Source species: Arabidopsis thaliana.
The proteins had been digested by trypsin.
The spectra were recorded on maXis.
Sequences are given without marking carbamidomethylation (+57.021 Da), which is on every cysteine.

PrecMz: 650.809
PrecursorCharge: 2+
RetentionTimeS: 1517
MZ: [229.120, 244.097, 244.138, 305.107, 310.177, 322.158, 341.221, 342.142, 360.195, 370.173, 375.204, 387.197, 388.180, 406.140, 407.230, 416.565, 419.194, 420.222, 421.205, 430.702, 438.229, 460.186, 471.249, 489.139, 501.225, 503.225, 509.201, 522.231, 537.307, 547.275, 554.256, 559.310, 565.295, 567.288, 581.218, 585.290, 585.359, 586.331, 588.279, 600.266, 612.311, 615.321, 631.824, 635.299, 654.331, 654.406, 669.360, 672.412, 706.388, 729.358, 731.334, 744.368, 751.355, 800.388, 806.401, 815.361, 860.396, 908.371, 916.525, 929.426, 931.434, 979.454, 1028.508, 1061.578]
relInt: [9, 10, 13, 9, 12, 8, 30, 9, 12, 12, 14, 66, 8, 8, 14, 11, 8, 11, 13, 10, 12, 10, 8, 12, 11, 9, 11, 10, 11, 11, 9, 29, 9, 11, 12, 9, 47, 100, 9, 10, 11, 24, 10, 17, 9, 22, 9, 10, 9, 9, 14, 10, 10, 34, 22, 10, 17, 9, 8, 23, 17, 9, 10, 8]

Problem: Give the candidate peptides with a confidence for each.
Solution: SGQVEANLDPDR
Confidence in the match: 99%
Alternatives: none in contention

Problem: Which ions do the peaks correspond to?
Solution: 387.197 y3; 615.321 y5; 729.358 y6; 800.388 y7; 929.426 y8; 1028.508 y9; 501.225 b5; 370.173 y3-NH3; 554.256 b6-H2O

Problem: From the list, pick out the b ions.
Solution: b5.